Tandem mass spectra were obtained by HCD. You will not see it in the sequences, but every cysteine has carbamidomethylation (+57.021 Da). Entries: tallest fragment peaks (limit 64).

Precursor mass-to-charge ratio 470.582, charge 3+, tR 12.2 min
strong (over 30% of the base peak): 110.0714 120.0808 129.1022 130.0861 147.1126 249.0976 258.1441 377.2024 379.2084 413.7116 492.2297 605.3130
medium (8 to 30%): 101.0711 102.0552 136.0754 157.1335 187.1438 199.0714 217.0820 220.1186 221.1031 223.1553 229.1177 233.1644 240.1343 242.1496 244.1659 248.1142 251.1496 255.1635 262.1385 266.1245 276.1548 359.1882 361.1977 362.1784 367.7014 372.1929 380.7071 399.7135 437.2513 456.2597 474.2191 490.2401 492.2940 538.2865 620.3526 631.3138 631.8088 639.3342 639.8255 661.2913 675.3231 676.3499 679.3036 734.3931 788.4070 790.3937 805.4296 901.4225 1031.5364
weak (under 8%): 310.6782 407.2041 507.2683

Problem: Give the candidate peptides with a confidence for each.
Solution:
1. IQHIQNAIDTEK, very strong

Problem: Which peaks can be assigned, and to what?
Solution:
101.0711,immonium Q
102.0552,immonium E
110.0714,immonium H
129.1022,y1-18
130.0861,y1-17
147.1126,y1
199.0714,int DT-18
217.0820,int DT
223.1553,int HI-28
229.1177,int ID
242.1496,b2
251.1496,int HI
258.1441,y2-18
266.1245,int QH
276.1548,y2
310.6782,b5^2
359.1882,y3-18
361.1977,b3-18
362.1784,b3-17
367.7014,b6^2
377.2024,y3
379.2084,b3
474.2191,y4-18
492.2297,y4
492.2940,b4
507.2683,y9-18^2
605.3130,y5
620.3526,b5
639.8255,y11-18^2
676.3499,y6
734.3931,b6
788.4070,b7-17
790.3937,y7
805.4296,b7
901.4225,y8-17
1031.5364,y9

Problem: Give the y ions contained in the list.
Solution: y1, y2, y3, y4, y5, y6, y7 and y9.

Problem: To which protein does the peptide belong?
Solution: ATP synthase peripheral stalk subunit b, mitochondrial (ATP5PB, P24539), residues 143 to 154.

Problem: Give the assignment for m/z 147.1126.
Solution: The ion observed at m/z 147.1126 is y1. It represents the last residue (K), charge 1+.

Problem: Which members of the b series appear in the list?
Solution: b2, b3, b4, b5, b6 and b7.